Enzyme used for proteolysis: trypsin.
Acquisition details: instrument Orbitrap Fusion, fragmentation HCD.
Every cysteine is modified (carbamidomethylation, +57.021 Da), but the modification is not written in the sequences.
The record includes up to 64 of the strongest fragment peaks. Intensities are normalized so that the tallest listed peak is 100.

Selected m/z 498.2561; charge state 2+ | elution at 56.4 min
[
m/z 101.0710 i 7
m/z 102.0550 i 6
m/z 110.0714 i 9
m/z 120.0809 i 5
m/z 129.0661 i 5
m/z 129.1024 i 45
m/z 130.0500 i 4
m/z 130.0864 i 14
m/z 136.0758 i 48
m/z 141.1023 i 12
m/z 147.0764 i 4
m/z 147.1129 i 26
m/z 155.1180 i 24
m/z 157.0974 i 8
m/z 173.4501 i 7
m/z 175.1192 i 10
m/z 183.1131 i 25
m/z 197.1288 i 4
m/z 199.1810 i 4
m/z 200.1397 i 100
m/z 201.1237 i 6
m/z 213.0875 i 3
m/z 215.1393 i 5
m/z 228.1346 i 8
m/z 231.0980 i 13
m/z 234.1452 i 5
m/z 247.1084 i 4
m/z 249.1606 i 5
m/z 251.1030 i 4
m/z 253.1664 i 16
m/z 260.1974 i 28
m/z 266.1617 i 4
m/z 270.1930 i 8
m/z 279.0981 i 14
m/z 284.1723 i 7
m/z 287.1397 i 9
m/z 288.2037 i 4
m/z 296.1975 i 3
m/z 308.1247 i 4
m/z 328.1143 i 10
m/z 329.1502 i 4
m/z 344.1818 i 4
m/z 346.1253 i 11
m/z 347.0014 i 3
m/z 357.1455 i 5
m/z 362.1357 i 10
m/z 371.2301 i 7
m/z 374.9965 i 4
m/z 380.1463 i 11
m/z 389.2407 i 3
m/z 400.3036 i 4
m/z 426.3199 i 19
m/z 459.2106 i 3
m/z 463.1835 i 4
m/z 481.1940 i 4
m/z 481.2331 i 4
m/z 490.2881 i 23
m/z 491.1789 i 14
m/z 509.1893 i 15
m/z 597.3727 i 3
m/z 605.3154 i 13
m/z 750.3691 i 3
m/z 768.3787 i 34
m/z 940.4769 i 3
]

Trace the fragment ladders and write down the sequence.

Since the precursor at m/z 498.2561 has charge 2+, its neutral mass is 994.498 Da.

Start at 19.018 (water plus a proton) and follow the y series from the C-terminus:
y1 147.1129: +128.0951 = K
y2 260.1974: +113.0845 = L/I
y3 389.2407: +129.0433 = E
y4 490.2881: +101.0474 = T
y5 605.3154: +115.0273 = D
y6 768.3787: +163.0633 = Y
Going from the last y ion to the whole peptide (MH+): 227.13 = a gap that could be A + R, or L/I + N, or Q + V

Result: {227.13}YDTELK, incomplete where a mass is shown. L stands for leucine or isoleucine, which have the same mass.

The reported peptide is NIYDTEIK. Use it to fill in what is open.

227.13 Da is NI, whose residues add up to 227.127.
Whole peptide: calculated 994.497 Da, measured 994.498.

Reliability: 0.99
Fragment ions: 147.1129 [y1]; 260.1974 [y2]; 389.2407 [y3]; 490.2881 [y4]; 605.3154 [y5]; 768.3787 [y6]; 228.1346 [b2]; 129.1024 [y1-H2O]; 130.0864 [y1-NH3]; 371.2301 [y3-H2O]; 750.3691 [y6-H2O]; 200.1397 [a2]; 213.0875 [int TE-H2O]; 231.0980 [int TE]; 251.1030 [int YD-CO]; 279.0981 [int YD]; 328.1143 [int DTE-H2O]; 344.1818 [int TEI]; 346.1253 [int DTE]; 362.1357 [int YDT-H2O]; 380.1463 [int YDT]; 459.2106 [int DTEI]; 509.1893 [int YDTE]; 102.0550 [immonium E]; 136.0758 [immonium Y]